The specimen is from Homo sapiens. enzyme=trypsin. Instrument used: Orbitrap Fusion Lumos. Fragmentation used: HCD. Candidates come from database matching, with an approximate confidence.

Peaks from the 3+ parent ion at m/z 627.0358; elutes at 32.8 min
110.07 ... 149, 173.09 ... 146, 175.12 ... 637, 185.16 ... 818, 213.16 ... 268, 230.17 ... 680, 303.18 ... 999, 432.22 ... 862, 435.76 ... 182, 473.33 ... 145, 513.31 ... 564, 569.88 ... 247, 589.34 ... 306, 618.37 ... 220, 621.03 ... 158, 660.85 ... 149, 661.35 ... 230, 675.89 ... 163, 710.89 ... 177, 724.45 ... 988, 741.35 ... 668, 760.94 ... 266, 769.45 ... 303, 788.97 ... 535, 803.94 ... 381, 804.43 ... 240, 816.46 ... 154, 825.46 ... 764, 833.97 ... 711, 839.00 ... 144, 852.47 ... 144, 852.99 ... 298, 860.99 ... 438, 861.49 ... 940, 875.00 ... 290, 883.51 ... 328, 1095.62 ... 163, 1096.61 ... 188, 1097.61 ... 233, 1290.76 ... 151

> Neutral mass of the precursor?
1878.086 Da, obtained as 3 × (m/z − 1.00728).

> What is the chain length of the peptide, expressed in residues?
14 residues in total.

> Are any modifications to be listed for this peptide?
Yes, this peptide carries a TMT 6/10/11-plex tag on K7.

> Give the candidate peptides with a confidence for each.
IVEGILK[TMT6plex]RPPDEQR (prob. 0.99)

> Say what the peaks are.
175.12 y(1); 303.18 y(2); 432.22 y(3); 741.35 y(6); 769.45 y(11)++; 513.31 y(11)+++; 833.97 y(12)++; 883.51 y(13)++; 589.34 y(13)+++; 213.16 b(2); 569.88 b(8)++; 724.45 b(11)++; 788.97 b(12)++; 675.89 y(9)-NH3++; 760.94 y(11)-NH3++; 825.46 y(12)-NH3++; 875.00 y(13)-NH3++; 185.16 a(2); 621.03 prec-H2O+++; 230.17 whole tag